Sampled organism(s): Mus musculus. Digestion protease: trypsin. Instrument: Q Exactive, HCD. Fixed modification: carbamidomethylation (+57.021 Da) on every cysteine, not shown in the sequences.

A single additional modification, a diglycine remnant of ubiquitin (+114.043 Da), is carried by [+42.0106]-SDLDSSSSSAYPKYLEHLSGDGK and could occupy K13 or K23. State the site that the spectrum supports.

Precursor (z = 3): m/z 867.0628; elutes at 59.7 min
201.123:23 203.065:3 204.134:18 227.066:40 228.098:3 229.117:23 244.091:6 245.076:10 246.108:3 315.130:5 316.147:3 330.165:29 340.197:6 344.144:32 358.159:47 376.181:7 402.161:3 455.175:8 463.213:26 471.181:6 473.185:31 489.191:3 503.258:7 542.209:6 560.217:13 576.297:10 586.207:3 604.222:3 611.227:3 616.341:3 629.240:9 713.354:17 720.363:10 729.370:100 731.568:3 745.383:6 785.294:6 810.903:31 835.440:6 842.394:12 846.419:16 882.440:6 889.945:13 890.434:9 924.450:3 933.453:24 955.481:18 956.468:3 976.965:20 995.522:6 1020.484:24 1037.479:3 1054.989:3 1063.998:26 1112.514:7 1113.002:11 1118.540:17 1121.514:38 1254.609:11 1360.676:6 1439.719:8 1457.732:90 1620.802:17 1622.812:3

K13 fits y2 at 204.134, y5 at 463.213 and y9 at 955.481; the alternative, K23, fails to. The answer is K13, corresponding to [+42.0106]-SDLDSSSSSAYPK[+114.0429]YLEHLSGDGK.

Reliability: 0.99
Interpreted peaks:
  729.37 y12++
  1457.73 y12
  358.16 b3
  227.07 b2-H2O
  1121.51 y20++
  344.14 internal-DLD
  810.90 y13++
  473.19 b4
  330.17 a3
  1064.00 y19++
  463.21 y5
  933.45 y16++
  1020.48 y18++
  229.12 internal-DL
  201.12 internal-LS
  976.97 y17++
  204.13 y2
  955.48 y9
  1118.54 y10
  713.35 y7
  1620.80 y13
  846.42 y14++
  560.22 b5
  842.39 y8
  1113.00 y20-NH3++
  576.30 y6
  245.08 b2
  720.36 y12-H2O++
  629.24 b6-H2O
  455.18 b4-H2O
  1439.72 y12-H2O
  376.18 y4
  503.26 internal-YPK[+114.0429]
  542.21 b5-H2O
  745.38 internal-PK[+114.0429]YLE
  882.44 internal-PK[+114.0429]YLEH
  1360.68 y11
  340.20 internal-PK[+114.0429]
  228.10 internal-SSA-H2O
  246.11 internal-SSA
  1054.99 y19-H2O++
  924.45 y16-H2O++
  316.15 internal-LDS
  616.34 internal-PK[+114.0429]YL
  203.07 internal-DS